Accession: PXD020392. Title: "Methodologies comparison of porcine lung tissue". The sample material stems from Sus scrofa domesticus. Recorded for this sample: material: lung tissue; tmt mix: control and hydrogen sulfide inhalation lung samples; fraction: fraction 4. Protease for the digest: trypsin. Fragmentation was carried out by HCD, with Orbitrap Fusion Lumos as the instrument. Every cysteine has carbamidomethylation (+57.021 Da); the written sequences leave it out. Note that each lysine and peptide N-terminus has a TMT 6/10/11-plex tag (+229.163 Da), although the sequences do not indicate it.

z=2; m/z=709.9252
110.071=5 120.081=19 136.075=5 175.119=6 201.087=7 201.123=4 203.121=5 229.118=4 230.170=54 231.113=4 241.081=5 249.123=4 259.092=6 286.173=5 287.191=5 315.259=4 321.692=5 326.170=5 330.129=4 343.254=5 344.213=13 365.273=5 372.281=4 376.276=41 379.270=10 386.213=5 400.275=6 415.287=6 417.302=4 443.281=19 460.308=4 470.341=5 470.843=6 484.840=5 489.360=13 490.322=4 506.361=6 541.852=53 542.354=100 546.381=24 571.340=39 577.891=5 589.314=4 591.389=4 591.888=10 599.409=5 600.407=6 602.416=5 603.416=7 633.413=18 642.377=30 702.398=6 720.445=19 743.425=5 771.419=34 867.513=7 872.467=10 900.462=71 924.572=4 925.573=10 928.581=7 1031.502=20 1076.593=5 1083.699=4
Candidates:
1. ILSTVAESITR (tentative)
Peak annotations: [(175.119, "y1"), (1076.593, "y10"), (343.254, "b1"), (925.573, "b7-18"), (315.259, "a1"), (230.170, "cleaved tag")]
Probably mixed in: NVQAEEMVEFSSGLK, charge 3, m/z 709.38; its peaks: y1 376.276, b2 443.281, y2 489.360, y3 546.381, b3 571.340, y4 633.413, b4 642.377, y5 720.445, b5 771.419, y6 867.513, b6 900.462, b7 1031.502